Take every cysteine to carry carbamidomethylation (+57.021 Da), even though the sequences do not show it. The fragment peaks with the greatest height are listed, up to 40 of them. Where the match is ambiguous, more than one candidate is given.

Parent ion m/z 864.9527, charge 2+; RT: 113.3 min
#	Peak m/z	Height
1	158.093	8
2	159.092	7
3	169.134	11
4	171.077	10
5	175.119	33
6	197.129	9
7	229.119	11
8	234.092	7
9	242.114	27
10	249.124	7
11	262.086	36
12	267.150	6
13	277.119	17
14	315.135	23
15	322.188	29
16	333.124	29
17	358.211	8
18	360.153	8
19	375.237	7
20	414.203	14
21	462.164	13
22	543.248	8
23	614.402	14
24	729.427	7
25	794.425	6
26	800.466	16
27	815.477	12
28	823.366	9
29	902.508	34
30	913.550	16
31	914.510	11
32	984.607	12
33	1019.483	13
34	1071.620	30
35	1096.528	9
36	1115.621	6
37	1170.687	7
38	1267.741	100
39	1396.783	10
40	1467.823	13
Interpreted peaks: 158.09 = y(1)-17, 169.13 = PV-28 internal, 175.12 = y(1), 197.13 = PV internal, 234.09 = a(2), 262.09 = b(2), 333.12 = b(3), 462.16 = b(4), 614.40 = y(6), 729.43 = y(7), 800.47 = y(8), 913.55 = y(9), 1071.62 = y(11), 1170.69 = y(12), 1267.74 = y(13), 1396.78 = y(14), 1467.82 = y(15)
Best hit: TCAEPVSALADALLAAR
Confidence: firm
Modified residues: only the fixed ones | Chemical formula: C73H125N21O25S | Explained intensity: 55% | Bond coverage: 10 of 16 | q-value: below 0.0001 | Protein match: Protein transport protein Sec31A (A0A8R2MBY7) | Position in protein: 604-620 | Taxon: Bombyx mori
Likely co-fragmented peptide: DVEHNIDLTYFENVSGNVAVSIR, 3+, precursor 864.43. Ions: 375.24 = y(3), 815.48 = y(8), 823.37 = b(7), 902.51 = y(9), 1115.62 = y(11)

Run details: The biological source of the sample is Bombyx mori. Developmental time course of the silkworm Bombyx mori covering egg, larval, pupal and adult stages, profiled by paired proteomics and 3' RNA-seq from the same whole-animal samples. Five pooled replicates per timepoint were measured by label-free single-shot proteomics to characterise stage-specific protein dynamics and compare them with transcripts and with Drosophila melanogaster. Experimental condition: material: whole animal; time: pupa, day 3 post-pupation; stage: pupa. The protease used was trypsin. How were the spectra acquired? On Orbitrap Exploris 480, using HCD.